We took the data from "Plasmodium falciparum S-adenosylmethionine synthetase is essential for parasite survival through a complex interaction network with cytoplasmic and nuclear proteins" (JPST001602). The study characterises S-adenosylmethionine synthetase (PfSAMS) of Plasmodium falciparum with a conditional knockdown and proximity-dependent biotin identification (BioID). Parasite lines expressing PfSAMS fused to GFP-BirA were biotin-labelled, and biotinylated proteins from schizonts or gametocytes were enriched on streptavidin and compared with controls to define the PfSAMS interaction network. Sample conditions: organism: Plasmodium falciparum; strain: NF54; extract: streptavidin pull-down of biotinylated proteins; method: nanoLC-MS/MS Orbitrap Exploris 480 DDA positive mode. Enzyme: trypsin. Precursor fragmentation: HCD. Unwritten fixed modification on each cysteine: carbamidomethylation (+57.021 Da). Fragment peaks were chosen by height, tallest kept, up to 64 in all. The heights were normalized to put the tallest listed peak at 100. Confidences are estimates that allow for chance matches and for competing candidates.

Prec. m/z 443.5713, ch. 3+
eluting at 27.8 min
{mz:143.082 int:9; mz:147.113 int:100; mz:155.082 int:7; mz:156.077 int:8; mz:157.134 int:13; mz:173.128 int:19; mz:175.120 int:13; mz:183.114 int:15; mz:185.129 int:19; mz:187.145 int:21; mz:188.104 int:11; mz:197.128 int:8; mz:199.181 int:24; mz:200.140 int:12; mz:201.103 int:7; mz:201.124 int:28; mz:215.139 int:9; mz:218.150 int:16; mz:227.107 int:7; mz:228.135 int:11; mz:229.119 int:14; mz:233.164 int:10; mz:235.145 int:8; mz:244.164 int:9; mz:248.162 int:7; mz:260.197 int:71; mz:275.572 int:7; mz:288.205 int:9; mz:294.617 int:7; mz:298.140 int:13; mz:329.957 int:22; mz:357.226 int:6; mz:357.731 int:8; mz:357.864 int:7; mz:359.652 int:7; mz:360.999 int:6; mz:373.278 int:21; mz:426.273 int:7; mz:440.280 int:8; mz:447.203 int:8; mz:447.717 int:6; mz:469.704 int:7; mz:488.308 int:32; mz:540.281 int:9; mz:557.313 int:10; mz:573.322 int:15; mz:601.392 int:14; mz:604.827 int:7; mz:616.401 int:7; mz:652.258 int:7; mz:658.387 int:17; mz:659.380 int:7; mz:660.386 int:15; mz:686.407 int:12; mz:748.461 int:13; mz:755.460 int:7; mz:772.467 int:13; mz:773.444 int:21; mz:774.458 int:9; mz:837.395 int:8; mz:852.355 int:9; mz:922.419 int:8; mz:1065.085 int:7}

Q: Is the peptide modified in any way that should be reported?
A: No, none.

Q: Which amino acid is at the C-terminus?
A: K, that is, lysine.

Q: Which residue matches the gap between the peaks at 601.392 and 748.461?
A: The spacing comes out at 147.069. That corresponds to phenylalanine (F), residue mass 147.068.

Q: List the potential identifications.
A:
1. NTNNHFIDIIK, 99%

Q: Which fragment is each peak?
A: 147.113 (y_1), 187.145 (y_3^2+), 188.104 (a_2), 260.197 (y_2), 373.278 (y_3), 469.704 (b_8-H2O^2+), 488.308 (y_4), 601.392 (y_5), 748.461 (y_6)

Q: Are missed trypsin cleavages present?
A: There are none.

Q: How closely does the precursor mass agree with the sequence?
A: The theoretical value, m/z 443.5701, yields a relative error of +2.7 ppm.

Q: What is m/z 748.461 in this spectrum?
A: m/z 748.461: y_6, the last 6 residues (FIDIIK), charge 1+.